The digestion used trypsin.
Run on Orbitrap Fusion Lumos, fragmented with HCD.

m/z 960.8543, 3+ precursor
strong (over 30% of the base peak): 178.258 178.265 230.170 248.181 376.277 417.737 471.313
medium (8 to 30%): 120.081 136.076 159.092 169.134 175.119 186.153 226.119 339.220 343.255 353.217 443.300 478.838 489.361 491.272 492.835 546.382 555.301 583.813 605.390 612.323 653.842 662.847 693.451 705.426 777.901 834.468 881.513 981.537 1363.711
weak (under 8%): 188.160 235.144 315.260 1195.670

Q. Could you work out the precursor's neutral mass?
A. It comes to 2879.541 Da, via (m/z − 1.00728) × 3.

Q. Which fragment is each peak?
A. 376.277 is y1 +K[TMT6plex]; 489.361 is y2 +I; 546.382 is y3 +G; 693.451 is y4 +F; 881.513 is y6 +GM; 1195.670 is y9 +SNL; 343.255 is b1 +[TMT6plex]-L; 471.313 is b2 +Q; 705.426 is b4 +PH; 353.217 is b4++; 834.468 is b5 +E; 417.737 is b5++; 981.537 is b6 +F; 491.272 is b6++; 555.301 is b7++ +Q; 583.813 is b8++ +G; 612.323 is b9++ +G; 662.847 is b10++ +T; 653.842 is b10-H2O++; 777.901 is b12-H2O++; 315.260 is a1; 226.119 is int QP; 120.081 is imm F; 230.170 is whole tag

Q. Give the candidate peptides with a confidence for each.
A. [TMT6plex]-LQPHEFQGGTFTISNLGMFGIK[TMT6plex] (99%)

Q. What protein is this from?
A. Acetyltransferase component of pyruvate dehydrogenase complex (Dlat, G3H2H5), residues 552 to 573.